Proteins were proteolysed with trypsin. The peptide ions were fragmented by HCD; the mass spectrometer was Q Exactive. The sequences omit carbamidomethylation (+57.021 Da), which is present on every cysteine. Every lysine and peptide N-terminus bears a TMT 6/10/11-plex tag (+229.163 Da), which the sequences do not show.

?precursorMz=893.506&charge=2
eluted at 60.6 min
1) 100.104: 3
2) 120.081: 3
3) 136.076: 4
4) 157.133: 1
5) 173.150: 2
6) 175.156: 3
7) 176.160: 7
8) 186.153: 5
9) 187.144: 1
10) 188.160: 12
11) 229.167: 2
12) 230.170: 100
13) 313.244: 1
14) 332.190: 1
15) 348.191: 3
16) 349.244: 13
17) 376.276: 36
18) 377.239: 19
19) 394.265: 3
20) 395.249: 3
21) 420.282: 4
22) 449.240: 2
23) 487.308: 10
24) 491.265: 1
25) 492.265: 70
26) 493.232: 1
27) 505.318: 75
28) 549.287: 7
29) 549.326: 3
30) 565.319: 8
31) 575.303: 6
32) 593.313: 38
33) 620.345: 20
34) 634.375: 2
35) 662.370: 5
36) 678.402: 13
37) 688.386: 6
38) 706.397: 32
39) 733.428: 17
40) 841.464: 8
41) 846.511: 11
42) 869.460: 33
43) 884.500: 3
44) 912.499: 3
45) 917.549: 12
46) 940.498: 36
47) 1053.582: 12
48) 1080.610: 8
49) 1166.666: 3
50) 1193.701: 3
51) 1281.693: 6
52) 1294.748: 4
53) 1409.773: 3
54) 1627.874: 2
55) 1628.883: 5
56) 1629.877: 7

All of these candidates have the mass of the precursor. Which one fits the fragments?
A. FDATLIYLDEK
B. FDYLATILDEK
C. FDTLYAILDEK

Option C, FDTLYAILDEK.

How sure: 99%
Matched peaks:
376.28 → y(1)
505.32 → y(2)
620.35 → y(3)
733.43 → y(4)
846.51 → y(5)
917.55 → y(6)
1080.61 → y(7)
1193.70 → y(8)
1294.75 → y(9)
1409.77 → y(10)
377.24 → b(1)
492.27 → b(2)
593.31 → b(3)
706.40 → b(4)
869.46 → b(5)
940.50 → b(6)
1053.58 → b(7)
1166.67 → b(8)
1281.69 → b(9)
487.31 → y(2)-18
575.30 → b(3)-18
688.39 → b(4)-18
349.24 → a(1)
565.32 → a(3)
678.40 → a(4)
841.46 → a(5)
912.50 → a(6)
884.50 → p-18^2+
348.19 → internal LYA
449.24 → internal TLYA
493.23 → internal DTLY
120.08 → immonium F
136.08 → immonium Y
230.17 → intact tag